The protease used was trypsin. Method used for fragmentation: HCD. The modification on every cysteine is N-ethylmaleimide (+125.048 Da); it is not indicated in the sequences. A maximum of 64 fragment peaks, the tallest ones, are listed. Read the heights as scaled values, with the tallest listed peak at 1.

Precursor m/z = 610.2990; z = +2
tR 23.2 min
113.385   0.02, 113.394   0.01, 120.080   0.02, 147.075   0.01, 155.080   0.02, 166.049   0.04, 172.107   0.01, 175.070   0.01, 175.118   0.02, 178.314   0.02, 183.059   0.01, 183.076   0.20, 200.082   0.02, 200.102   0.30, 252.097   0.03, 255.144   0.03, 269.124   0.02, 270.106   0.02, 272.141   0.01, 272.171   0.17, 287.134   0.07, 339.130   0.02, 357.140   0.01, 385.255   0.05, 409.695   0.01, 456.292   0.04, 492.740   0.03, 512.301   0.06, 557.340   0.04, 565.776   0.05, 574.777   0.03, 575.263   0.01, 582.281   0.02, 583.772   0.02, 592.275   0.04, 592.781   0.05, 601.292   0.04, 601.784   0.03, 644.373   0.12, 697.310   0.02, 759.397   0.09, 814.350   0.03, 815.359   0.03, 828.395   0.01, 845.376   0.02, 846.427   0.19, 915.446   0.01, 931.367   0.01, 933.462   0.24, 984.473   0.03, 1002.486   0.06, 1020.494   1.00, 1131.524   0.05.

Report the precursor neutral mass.
Using (m/z − 1.00728) × 2, the mass is 1218.583 Da.

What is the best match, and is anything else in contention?
AQSSSDSTALPR, 0.99

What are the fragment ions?
147.075 internal-SS-28, 172.107 a2, 175.070 internal-SS, 175.118 y1, 183.076 b2-17, 200.102 b2, 255.144 y2-17, 269.124 b3-18, 270.106 b3-17, 272.171 y2, 287.134 b3, 357.140 b4-17, 385.255 y3, 456.292 y4, 557.340 y5, 565.776 y11-18^2, 574.777 y11^2, 601.292 parent-18^2, 601.784 parent-17^2, 644.373 y6, 759.397 y7, 846.427 y8, 915.446 y9-18, 933.462 y9, 1002.486 y10-18, 1020.494 y10, 1131.524 y11-17

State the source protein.
U3 small nucleolar RNA-associated protein 10 (FGENESH: predicted gene_13.77, A0A0K3CT51, Rhodotorula toruloides), residues 458 to 469; number of other genes with the same peptide: 2.

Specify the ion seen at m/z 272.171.
The annotation at m/z 272.171 is y2, which stands for the last 2 residues (PR), charge 1+.

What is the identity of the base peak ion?
The signal at m/z 1020.494 is annotated y10: the last 10 residues (SSSDSTALPR), charge 1+.

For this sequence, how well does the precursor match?
theoretical_mz=610.2993; error=-0.5 ppm.